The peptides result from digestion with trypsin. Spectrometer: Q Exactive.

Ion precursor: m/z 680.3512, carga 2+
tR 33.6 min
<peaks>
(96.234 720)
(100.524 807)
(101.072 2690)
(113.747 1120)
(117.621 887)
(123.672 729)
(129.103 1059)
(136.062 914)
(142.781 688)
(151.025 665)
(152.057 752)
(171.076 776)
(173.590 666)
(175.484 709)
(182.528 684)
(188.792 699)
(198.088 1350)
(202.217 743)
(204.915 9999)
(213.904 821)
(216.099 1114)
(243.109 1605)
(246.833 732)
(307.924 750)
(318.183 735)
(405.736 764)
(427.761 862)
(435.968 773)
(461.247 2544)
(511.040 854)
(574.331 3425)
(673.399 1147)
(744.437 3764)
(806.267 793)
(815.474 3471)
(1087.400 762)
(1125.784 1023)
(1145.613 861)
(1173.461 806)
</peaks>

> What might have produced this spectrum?
- QSSQNAAVIANTR, 0.99

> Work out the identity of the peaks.
101.072	a1
198.088	b2-H2O
216.099	b2
461.247	y4
574.331	y5
673.399	y6
744.437	y7
815.474	y8

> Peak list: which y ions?
y4, y5, y6, y7 and y8.

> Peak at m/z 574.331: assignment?
m/z: 574.331 | Ion: y5 | Description: the last 5 residues (IANTR), charge 1+

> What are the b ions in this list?
b2.

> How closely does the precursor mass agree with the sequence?
We calculate m/z 680.3524, so the error is -1.8 ppm.